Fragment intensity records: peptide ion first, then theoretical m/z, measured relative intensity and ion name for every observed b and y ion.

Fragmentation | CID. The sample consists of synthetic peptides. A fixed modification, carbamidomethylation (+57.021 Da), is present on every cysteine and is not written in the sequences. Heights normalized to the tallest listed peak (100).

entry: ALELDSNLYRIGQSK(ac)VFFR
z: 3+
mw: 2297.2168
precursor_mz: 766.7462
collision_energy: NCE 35
productMz: [314.171, 322.187, 369.719, 413.235, 427.255, 469.256, 477.264, 505.775, 542.282, 562.317, 568.324, 588.306, 629.314, 640.367, 644.848, 673.359, 721.899, 737.388, 738.430, 743.357, 778.441, 780.904, 825.462, 835.462, 856.441, 865.957, 878.978, 915.491, 936.492, 953.520, 989.026, 993.034, 1010.542, 1019.504, 1057.555, 1062.560, 1123.626, 1175.605, 1288.690, 1345.711, 1473.770, 1560.802]
relInt: [7, 26, 1, 4, 6, 37, 4, 4, 7, 5, 40, 25, 3, 16, 5, 14, 24, 25, 28, 7, 12, 6, 25, 16, 26, 26, 36, 58, 76, 16, 100, 77, 21, 8, 83, 32, 10, 10, 8, 4, 3, 2]
assignment: ["b3", "y2", "y5++", "y6++", "b4", "y3", "y7++", "y8++", "b5", "y9++", "y4", "b10++", "b6", "y10++", "b11++", "b12++", "y11++", "b13++", "y5", "b7", "y12++", "b14++", "y6", "y13++", "b8", "b15++", "y14++", "b16++", "y15++", "y7", "b17++", "y16++", "y8", "b9", "y17++", "b18++", "y9", "b10", "b11", "b12", "b13", "b14"]

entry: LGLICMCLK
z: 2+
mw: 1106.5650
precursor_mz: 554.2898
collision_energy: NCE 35
productMz: [171.113, 260.197, 284.197, 356.153, 397.281, 412.695, 420.228, 469.237, 497.748, 688.352, 711.299, 824.383, 848.383, 937.467, 961.467, 994.488]
relInt: [2, 5, 29, 3, 14, 9, 11, 34, 3, 5, 100, 52, 4, 7, 12, 12]
assignment: ["b2", "y2", "b3", "y5++", "b4", "y6++", "y3", "y7++", "y8++", "b6", "y5", "y6", "b7", "y7", "b8", "y8"]

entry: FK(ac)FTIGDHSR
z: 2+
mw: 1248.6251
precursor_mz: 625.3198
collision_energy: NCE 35
productMz: [262.151, 318.181, 399.210, 465.250, 466.733, 514.237, 538.264, 551.786, 566.297, 571.258, 679.381, 684.342, 736.403, 785.390, 851.430, 932.458, 988.489, 1075.521, 1102.564]
relInt: [5, 42, 16, 20, 6, 14, 1, 17, 8, 54, 7, 19, 2, 39, 8, 100, 5, 3, 4]
assignment: ["y2", "b2", "y3", "b3", "y8++", "y4", "b9++", "y9++", "b4", "y5", "b5", "y6", "b6", "y7", "b7", "y8", "b8", "b9", "y9"]

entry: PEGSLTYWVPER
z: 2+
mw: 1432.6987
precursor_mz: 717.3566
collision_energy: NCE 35
productMz: [227.103, 284.124, 304.162, 371.156, 401.214, 425.216, 484.240, 500.283, 532.282, 575.798, 585.288, 604.309, 668.830, 686.362, 748.351, 849.425, 934.430, 950.473, 1033.499, 1063.557, 1130.552, 1150.589, 1207.611, 1259.594, 1336.653]
relInt: [8, 14, 1, 6, 100, 4, 11, 44, 3, 2, 13, 2, 2, 70, 10, 47, 15, 60, 46, 17, 2, 5, 35, 9, 5]
assignment: ["b2", "b3", "y2", "b4", "y3", "y6++", "b5", "y4", "y8++", "y9++", "b6", "y10++", "y11++", "y5", "b7", "y6", "b8", "y7", "b9", "y8", "b10", "y9", "y10", "b11", "y11"]

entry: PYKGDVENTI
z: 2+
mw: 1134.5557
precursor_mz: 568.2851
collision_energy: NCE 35
productMz: [233.150, 261.123, 330.671, 347.193, 389.218, 395.193, 438.227, 446.240, 452.214, 476.235, 502.738, 561.267, 660.335, 747.352, 789.378, 875.447, 903.421, 1004.468, 1038.510]
relInt: [34, 14, 6, 8, 12, 4, 1, 6, 10, 10, 100, 23, 40, 4, 51, 23, 40, 13, 8]
assignment: ["y2", "b2", "b6++", "y3", "b3", "b7++", "y8++", "b4", "b8++", "y4", "b9++", "b5", "b6", "y7", "b7", "y8", "b8", "b9", "y9"]

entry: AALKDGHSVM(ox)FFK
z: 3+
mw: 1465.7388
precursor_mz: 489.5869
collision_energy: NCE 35
productMz: [143.081, 147.113, 256.166, 278.658, 294.181, 294.646, 344.180, 347.188, 384.261, 387.696, 390.704, 440.238, 441.250, 456.226, 499.287, 513.755, 542.250, 556.309, 587.290, 588.285, 606.298, 660.824, 662.840, 687.353, 693.368, 698.358, 774.385, 879.468, 1083.493]
relInt: [3, 7, 5, 2, 5, 2, 3, 41, 14, 5, 26, 17, 10, 12, 55, 7, 22, 3, 19, 26, 45, 17, 100, 19, 9, 14, 47, 3, 3]
assignment: ["b2", "y1", "b3", "b6++", "y2", "y4++", "y5++", "b7++", "b4", "y6++", "b8++", "b9++", "y3", "y7++", "b5", "b10++", "y9++", "b6", "b11++", "y4", "y10++", "b12++", "y11++", "y5", "b7", "y12++", "y6", "b9", "y9"]

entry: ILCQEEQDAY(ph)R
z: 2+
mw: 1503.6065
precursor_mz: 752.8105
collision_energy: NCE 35
productMz: [227.175, 387.206, 418.149, 489.186, 515.265, 559.711, 604.213, 639.726, 644.307, 696.268, 732.271, 773.350, 861.314, 901.408, 990.356, 1016.435, 1087.472, 1118.415, 1278.446, 1330.502]
relInt: [1, 9, 15, 14, 4, 2, 20, 100, 9, 13, 5, 5, 16, 7, 16, 7, 5, 3, 9, 4]
assignment: ["b2", "b3", "y2", "y3", "b4", "y8++", "y4", "y9++", "b5", "y10++", "y5", "b6", "y6", "b7", "y7", "b8", "b9", "y8", "y9", "b10"]

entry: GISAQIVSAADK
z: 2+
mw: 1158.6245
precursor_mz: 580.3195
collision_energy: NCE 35
productMz: [171.113, 258.145, 262.140, 329.182, 333.177, 404.214, 416.232, 451.751, 457.241, 491.246, 495.267, 551.809, 570.325, 590.314, 669.393, 703.398, 756.425, 827.462, 831.457, 898.499, 902.494, 989.526, 1013.526]
relInt: [4, 6, 6, 8, 6, 13, 11, 3, 15, 48, 37, 3, 27, 65, 19, 69, 4, 3, 100, 6, 20, 53, 4]
assignment: ["b2", "b3", "y2", "b4", "y3", "y4", "y8++", "y9++", "b5", "y5", "y10++", "y11++", "b6", "y6", "b7", "y7", "b8", "b9", "y8", "b10", "y9", "y10", "b11"]

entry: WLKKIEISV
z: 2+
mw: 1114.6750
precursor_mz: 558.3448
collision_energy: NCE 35
productMz: [205.118, 300.171, 318.202, 399.747, 408.763, 428.266, 447.245, 456.289, 465.305, 499.805, 669.445, 688.424, 798.487, 816.519, 911.571, 929.603, 998.603]
relInt: [28, 28, 6, 3, 11, 4, 6, 26, 9, 37, 12, 30, 29, 100, 46, 16, 5]
assignment: ["y2", "b2", "y3", "b6++", "y7++", "b3", "y4", "b7++", "y8++", "b8++", "b5", "y6", "b6", "y7", "b7", "y8", "b8"]

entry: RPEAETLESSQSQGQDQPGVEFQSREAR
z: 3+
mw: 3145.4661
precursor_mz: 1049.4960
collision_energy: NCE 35
productMz: [375.199, 383.204, 447.233, 454.241, 511.754, 583.283, 589.799, 614.794, 618.332, 638.326, 658.310, 684.331, 702.355, 750.850, 759.868, 797.415, 823.898, 852.408, 893.459, 916.438, 926.458, 936.422, 959.954, 984.948, 1013.490, 1022.501, 1023.983, 1067.499, 1100.522, 1111.015, 1175.536, 1178.591, 1201.049, 1228.580, 1232.078, 1275.644, 1282.602, 1315.612, 1347.124, 1382.642, 1386.645, 1403.703, 1443.671, 1447.163, 1451.166, 1486.684, 1495.690, 1500.693, 1628.751, 1646.788, 1743.778, 1871.837]
relInt: [1, 2, 9, 1, 1, 5, 12, 2, 1, 15, 2, 13, 100, 2, 2, 4, 1, 5, 3, 1, 15, 1, 4, 4, 6, 3, 7, 2, 2, 21, 2, 2, 1, 5, 2, 3, 10, 2, 3, 15, 6, 6, 9, 16, 17, 8, 20, 2, 2, 2, 52, 4]
assignment: ["y3", "b3", "y7++", "b4", "y8++", "b5", "y10++", "b11++", "y5", "y11++", "b12++", "b6", "y12++", "b14++", "y13++", "b7", "y14++", "y15++", "y7", "y16++", "b8", "b17++", "y17++", "b18++", "b9", "y8", "y18++", "y19++", "b10", "y20++", "y21++", "y10", "b22++", "b11", "y22++", "y11", "y23++", "b12", "y24++", "y25++", "b25++", "y12", "b13", "y26++", "b26++", "b27++", "y27++", "b14", "b15", "y14", "b16", "b17"]

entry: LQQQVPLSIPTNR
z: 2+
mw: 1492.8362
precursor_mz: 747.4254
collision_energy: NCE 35
productMz: [242.150, 370.208, 487.262, 498.267, 597.336, 600.346, 626.854, 687.378, 690.883, 807.472, 894.504, 897.515, 996.584, 1007.588, 1124.642, 1252.701]
relInt: [2, 2, 86, 3, 41, 7, 11, 8, 1, 4, 4, 100, 9, 47, 5, 5]
assignment: ["b2", "b3", "y4", "b4", "b5", "y5", "y11++", "y6", "y12++", "b7", "b8", "y8", "y9", "b9", "y10", "y11"]

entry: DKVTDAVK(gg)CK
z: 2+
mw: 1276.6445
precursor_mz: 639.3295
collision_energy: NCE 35
productMz: [244.129, 307.143, 315.658, 343.198, 360.197, 365.193, 444.245, 468.234, 486.261, 517.769, 549.281, 559.272, 566.277, 581.816, 630.309, 648.350, 719.387, 729.378, 834.414, 935.461, 971.516, 1034.530, 1131.546]
relInt: [16, 14, 6, 29, 2, 1, 12, 1, 6, 9, 28, 42, 5, 56, 100, 13, 62, 15, 24, 94, 10, 50, 11]
assignment: ["b2", "y2", "b6++", "b3", "y5++", "b7++", "b4", "y7++", "b8++", "y8++", "y3", "b5", "b9++", "y9++", "b6", "y4", "y5", "b7", "y6", "y7", "b8", "y8", "b9"]

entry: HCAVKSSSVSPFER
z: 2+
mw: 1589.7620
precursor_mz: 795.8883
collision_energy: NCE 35
productMz: [298.097, 304.162, 369.134, 451.230, 468.202, 548.283, 562.291, 570.777, 596.297, 611.825, 635.315, 647.344, 683.329, 727.359, 734.383, 770.361, 821.415, 857.393, 908.447, 956.462, 995.479, 1043.494, 1123.574, 1222.643, 1287.615, 1293.680, 1416.658, 1453.710]
relInt: [33, 2, 13, 2, 46, 23, 3, 2, 19, 2, 30, 11, 4, 100, 13, 7, 17, 4, 32, 19, 92, 13, 64, 32, 1, 56, 10, 4]
assignment: ["b2", "y2", "b3", "y3", "b4", "y4", "y10++", "b11++", "b5", "y11++", "y5", "y12++", "b6", "y13++", "y6", "b7", "y7", "b8", "y8", "b9", "y9", "b10", "y10", "y11", "b12", "y12", "b13", "y13"]